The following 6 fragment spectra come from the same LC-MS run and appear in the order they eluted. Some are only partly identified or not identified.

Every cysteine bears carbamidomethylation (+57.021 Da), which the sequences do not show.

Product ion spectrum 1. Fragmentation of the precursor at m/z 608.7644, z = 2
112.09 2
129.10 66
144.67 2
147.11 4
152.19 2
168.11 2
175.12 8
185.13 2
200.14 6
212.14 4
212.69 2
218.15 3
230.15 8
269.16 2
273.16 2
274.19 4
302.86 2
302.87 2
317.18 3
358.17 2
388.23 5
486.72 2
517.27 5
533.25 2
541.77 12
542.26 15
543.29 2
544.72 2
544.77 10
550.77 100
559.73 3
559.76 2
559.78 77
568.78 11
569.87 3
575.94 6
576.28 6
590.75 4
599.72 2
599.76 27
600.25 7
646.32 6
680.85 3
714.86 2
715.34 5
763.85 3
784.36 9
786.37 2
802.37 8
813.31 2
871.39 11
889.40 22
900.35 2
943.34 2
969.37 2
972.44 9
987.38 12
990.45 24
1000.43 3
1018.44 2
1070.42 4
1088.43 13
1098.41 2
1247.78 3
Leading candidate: KTSSS(+79.97)EENVR, 99%
Fragment assignments:
112.09 2 Imm-R-NH3
129.10 66 none
144.67 2 none
147.11 4 none
152.19 2 none
168.11 2 none
175.12 8 y1+
185.13 2 none
200.14 6 none
212.14 4 b2-H2O+
212.69 2 none
218.15 3 none
230.15 8 b2+
269.16 2 none
273.16 2 none
274.19 4 y2+
302.86 2 none
302.87 2 none
317.18 3 b3+
358.17 2 y6-H3PO4++
388.23 5 y3+
486.72 2 none
517.27 5 y4+
533.25 2 none
541.77 12 none
542.26 15 none
543.29 2 none
544.72 2 y9++
544.77 10 none
550.77 100 none
559.73 3 none
559.76 2 none
559.78 77 precursor-H3PO4++
568.78 11 none
569.87 3 none
575.94 6 none
576.28 6 none
590.75 4 none
599.72 2 none
599.76 27 precursor-H2O++
600.25 7 precursor-NH3++
646.32 6 y5+
680.85 3 none
714.86 2 none
715.34 5 y6-H3PO4+
763.85 3 none
784.36 9 none
786.37 2 none
802.37 8 y7-H3PO4+
813.31 2 y6+
871.39 11 none
889.40 22 y8-H3PO4+
900.35 2 y7+
943.34 2 b8+
969.37 2 y8-H2O+
972.44 9 none
987.38 12 y8+
990.45 24 y9-H3PO4+
1000.43 3 none
1018.44 2 none
1070.42 4 y9-H2O+
1088.43 13 y9+
1098.41 2 none
1247.78 3 none

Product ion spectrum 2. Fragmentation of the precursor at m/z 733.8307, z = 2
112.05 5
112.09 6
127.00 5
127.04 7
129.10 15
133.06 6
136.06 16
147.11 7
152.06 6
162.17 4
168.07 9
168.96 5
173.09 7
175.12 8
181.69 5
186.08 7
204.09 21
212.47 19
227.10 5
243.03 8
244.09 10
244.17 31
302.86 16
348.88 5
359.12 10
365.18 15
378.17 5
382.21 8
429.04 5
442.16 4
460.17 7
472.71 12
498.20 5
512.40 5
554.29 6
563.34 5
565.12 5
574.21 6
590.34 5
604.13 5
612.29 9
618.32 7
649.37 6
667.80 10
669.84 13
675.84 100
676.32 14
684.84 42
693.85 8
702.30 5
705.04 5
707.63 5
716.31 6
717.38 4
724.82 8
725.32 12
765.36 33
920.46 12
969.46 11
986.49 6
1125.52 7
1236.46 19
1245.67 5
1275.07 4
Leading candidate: DQDTNKPAVSS(+79.97)PK, 85% or DQDTNKPAVS(+79.97)SPK, 15%
Fragment assignments (first sequence):
112.05 5 none
112.09 6 none
127.00 5 none
127.04 7 none
129.10 15 y1-H2O+
133.06 6 none
136.06 16 none
147.11 7 y1+
152.06 6 none
162.17 4 none
168.07 9 none
168.96 5 none
173.09 7 none
175.12 8 none
181.69 5 none
186.08 7 none
204.09 21 none
212.47 19 none
227.10 5 none
243.03 8 none
244.09 10 b2+
244.17 31 y2+
302.86 16 none
348.88 5 none
359.12 10 b3+
365.18 15 none
378.17 5 none
382.21 8 none
429.04 5 none
442.16 4 b4-H2O+
460.17 7 b4+
472.71 12 none
498.20 5 y4+
512.40 5 none
554.29 6 none
563.34 5 none
565.12 5 none
574.21 6 b5+
590.34 5 none
604.13 5 none
612.29 9 y11++
618.32 7 none
649.37 6 none
667.80 10 y12-NH3++
669.84 13 none
675.84 100 none
676.32 14 y12++
684.84 42 precursor-H3PO4++
693.85 8 none
702.30 5 b6+
705.04 5 none
707.63 5 none
716.31 6 none
717.38 4 none
724.82 8 precursor-H2O++
725.32 12 precursor-NH3++
765.36 33 y7+
920.46 12 none
969.46 11 b9+
986.49 6 none
1125.52 7 b11-H3PO4+
1236.46 19 none
1245.67 5 none
1275.07 4 none

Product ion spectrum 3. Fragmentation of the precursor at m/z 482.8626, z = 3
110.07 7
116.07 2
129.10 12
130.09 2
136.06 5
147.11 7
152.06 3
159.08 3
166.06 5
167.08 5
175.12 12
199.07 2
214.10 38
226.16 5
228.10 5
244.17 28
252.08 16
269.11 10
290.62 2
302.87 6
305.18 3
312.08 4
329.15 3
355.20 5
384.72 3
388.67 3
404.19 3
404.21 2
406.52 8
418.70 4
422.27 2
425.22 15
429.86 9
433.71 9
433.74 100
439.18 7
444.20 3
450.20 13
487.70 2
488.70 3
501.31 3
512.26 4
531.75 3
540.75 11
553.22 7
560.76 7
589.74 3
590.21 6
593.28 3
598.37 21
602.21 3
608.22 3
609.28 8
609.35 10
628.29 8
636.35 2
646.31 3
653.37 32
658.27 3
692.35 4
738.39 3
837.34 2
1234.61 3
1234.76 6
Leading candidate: MHDSHLGS(+79.97)EEPK, 70% or MHDS(+79.97)HLGSEEPK, 25%
Fragment assignments (first sequence):
110.07 7 Imm-H
116.07 2 none
129.10 12 y1-H2O+
130.09 2 y1-NH3+
136.06 5 none
147.11 7 y1+
152.06 3 none
159.08 3 none
166.06 5 none
167.08 5 none
175.12 12 none
199.07 2 none
214.10 38 none
226.16 5 y2-H2O+
228.10 5 none
244.17 28 y2+
252.08 16 none
269.11 10 b2+
290.62 2 none
302.87 6 none
305.18 3 none
312.08 4 none
329.15 3 none
355.20 5 y3-H2O+
384.72 3 none
388.67 3 none
404.19 3 none
404.21 2 none
406.52 8 none
418.70 4 none
422.27 2 none
425.22 15 none
429.86 9 none
433.71 9 none
433.74 100 none
439.18 7 y11+++
444.20 3 none
450.20 13 precursor-H3PO4+++
487.70 2 none
488.70 3 none
501.31 3 none
512.26 4 none
531.75 3 none
540.75 11 y10-H3PO4++
553.22 7 b10-H3PO4++
560.76 7 none
589.74 3 y10++
590.21 6 b5-H2O+
593.28 3 none
598.37 21 none
602.21 3 b10++
608.22 3 b5+
609.28 8 y11-H3PO4++
609.35 10 none
628.29 8 y6-H3PO4+
636.35 2 none
646.31 3 none
653.37 32 none
658.27 3 y11++
692.35 4 none
738.39 3 none
837.34 2 none
1234.61 3 none
1234.76 6 none

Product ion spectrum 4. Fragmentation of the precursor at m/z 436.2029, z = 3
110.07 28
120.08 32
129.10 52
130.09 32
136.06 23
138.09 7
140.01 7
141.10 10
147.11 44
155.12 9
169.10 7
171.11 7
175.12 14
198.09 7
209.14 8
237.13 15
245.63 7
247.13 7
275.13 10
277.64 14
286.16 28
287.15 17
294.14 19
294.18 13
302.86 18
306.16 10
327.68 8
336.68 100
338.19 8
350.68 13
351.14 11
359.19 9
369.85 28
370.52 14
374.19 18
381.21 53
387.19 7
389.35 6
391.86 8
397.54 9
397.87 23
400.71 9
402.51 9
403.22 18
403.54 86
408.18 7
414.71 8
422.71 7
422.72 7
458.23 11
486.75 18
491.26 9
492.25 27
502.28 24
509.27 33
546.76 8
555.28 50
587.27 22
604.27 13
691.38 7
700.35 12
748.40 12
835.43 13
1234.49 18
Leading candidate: VHHSGS(+79.97)IQSFK, 90% or VHHS(+79.97)GSIQSFK, 10%
Fragment assignments (first sequence):
110.07 28 Imm-H
120.08 32 Imm-F
129.10 52 y1-H2O+
130.09 32 y1-NH3+
136.06 23 none
138.09 7 none
140.01 7 none
141.10 10 none
147.11 44 y1+
155.12 9 none
169.10 7 none
171.11 7 none
175.12 14 none
198.09 7 none
209.14 8 a2+
237.13 15 b2+
245.63 7 none
247.13 7 int(HH-CO)
275.13 10 int(HH)
277.64 14 none
286.16 28 none
287.15 17 none
294.14 19 b6-H3PO4++
294.18 13 y2+
302.86 18 none
306.16 10 none
327.68 8 none
336.68 100 none
338.19 8 none
350.68 13 b7-H3PO4++
351.14 11 none
359.19 9 none
369.85 28 none
370.52 14 none
374.19 18 b3+
381.21 53 y3+
387.19 7 none
389.35 6 none
391.86 8 none
397.54 9 none
397.87 23 none
400.71 9 none
402.51 9 none
403.22 18 none
403.54 86 precursor-H3PO4+++
408.18 7 none
414.71 8 b8-H3PO4++
422.71 7 none
422.72 7 none
458.23 11 b9-H3PO4++
486.75 18 y9-H3PO4++
491.26 9 y4-H2O+
492.25 27 y4-NH3+
502.28 24 none
509.27 33 y4+
546.76 8 none
555.28 50 y10-H3PO4++
587.27 22 b6-H3PO4+
604.27 13 y10++
691.38 7 y6-H3PO4+
700.35 12 b7-H3PO4+
748.40 12 y7-H3PO4+
835.43 13 y8-H3PO4+
1234.49 18 none

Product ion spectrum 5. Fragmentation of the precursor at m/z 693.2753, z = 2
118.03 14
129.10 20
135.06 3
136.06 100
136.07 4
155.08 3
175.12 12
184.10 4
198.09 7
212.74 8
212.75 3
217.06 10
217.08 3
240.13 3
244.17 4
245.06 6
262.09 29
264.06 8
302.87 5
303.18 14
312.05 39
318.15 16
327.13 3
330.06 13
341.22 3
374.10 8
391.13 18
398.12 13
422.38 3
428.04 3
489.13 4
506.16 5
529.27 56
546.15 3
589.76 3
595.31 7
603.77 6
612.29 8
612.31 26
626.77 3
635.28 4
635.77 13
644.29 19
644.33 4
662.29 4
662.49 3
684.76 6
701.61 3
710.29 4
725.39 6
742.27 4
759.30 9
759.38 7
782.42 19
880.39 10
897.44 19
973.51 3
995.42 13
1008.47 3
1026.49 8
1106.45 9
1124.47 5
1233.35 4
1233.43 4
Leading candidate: M(+15.99)NEDGLT(+79.97)PEQR, 99%
Fragment assignments:
118.03 14 none
129.10 20 none
135.06 3 none
136.06 100 none
136.07 4 none
155.08 3 none
175.12 12 y1+
184.10 4 none
198.09 7 b2-CH4SO+
212.74 8 none
212.75 3 none
217.06 10 none
217.08 3 none
240.13 3 none
244.17 4 none
245.06 6 b2-NH3+
262.09 29 b2+
264.06 8 none
302.87 5 none
303.18 14 y2+
312.05 39 none
318.15 16 none
327.13 3 b3-CH4SO+
330.06 13 none
341.22 3 none
374.10 8 b3-NH3+
391.13 18 b3+
398.12 13 none
422.38 3 none
428.04 3 none
489.13 4 b4-NH3+
506.16 5 b4+
529.27 56 y4+
546.15 3 b5-NH3+
589.76 3 none
595.31 7 none
603.77 6 none
612.29 8 none
612.31 26 y5-H3PO4+
626.77 3 none
635.28 4 none
635.77 13 none
644.29 19 precursor-H3PO4++
644.33 4 none
662.29 4 none
662.49 3 none
684.76 6 precursor-NH3++
701.61 3 none
710.29 4 y5+
725.39 6 y6-H3PO4+
742.27 4 none
759.30 9 b7-H3PO4+
759.38 7 none
782.42 19 y7-H3PO4+
880.39 10 y7+
897.44 19 y8-H3PO4+
973.51 3 none
995.42 13 y8+
1008.47 3 none
1026.49 8 y9-H3PO4+
1106.45 9 y9-H2O+
1124.47 5 y9+
1233.35 4 none
1233.43 4 none

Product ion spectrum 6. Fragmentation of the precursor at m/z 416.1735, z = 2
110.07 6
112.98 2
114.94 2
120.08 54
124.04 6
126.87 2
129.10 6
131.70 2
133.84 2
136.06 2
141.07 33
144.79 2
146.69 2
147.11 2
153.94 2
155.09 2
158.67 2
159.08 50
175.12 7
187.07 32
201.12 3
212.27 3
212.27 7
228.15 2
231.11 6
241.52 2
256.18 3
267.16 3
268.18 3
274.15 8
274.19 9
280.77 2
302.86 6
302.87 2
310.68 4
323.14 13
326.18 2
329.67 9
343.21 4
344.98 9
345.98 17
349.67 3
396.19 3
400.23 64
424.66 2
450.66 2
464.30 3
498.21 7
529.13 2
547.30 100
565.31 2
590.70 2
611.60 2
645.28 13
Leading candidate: GEFGS(+79.97)VR, 98%
Fragment assignments:
110.07 6 none
112.98 2 none
114.94 2 none
120.08 54 Imm-F
124.04 6 none
126.87 2 none
129.10 6 none
131.70 2 none
133.84 2 none
136.06 2 none
141.07 33 none
144.79 2 none
146.69 2 none
147.11 2 none
153.94 2 none
155.09 2 none
158.67 2 none
159.08 50 a2+
175.12 7 y1+
187.07 32 b2+
201.12 3 none
212.27 3 none
212.27 7 none
228.15 2 none
231.11 6 none
241.52 2 none
256.18 3 y2-H2O+
267.16 3 none
268.18 3 none
274.15 8 y5-H3PO4++
274.19 9 y2+
280.77 2 none
302.86 6 none
302.87 2 none
310.68 4 none
323.14 13 y5++
326.18 2 none
329.67 9 none
343.21 4 y3-H3PO4+
344.98 9 none
345.98 17 none
349.67 3 none
396.19 3 none
400.23 64 y4-H3PO4+
424.66 2 none
450.66 2 none
464.30 3 none
498.21 7 y4+
529.13 2 none
547.30 100 y5-H3PO4+
565.31 2 none
590.70 2 none
611.60 2 none
645.28 13 y5+

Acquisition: The sample derives from Homo sapiens. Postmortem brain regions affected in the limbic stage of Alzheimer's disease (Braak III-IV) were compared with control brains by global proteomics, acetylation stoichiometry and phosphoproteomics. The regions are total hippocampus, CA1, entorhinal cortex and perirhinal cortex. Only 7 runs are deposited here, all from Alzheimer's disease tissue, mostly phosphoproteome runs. The sample: material: brain tissue, entorhinal cortex; clinical group: Alzheimer's disease (Braak stage III-IV); extract: Fe(III)-IMAC phosphopeptide enrichment. Digestion was done with trypsin. MS instrument: Q Exactive HF | fragmentation: HCD.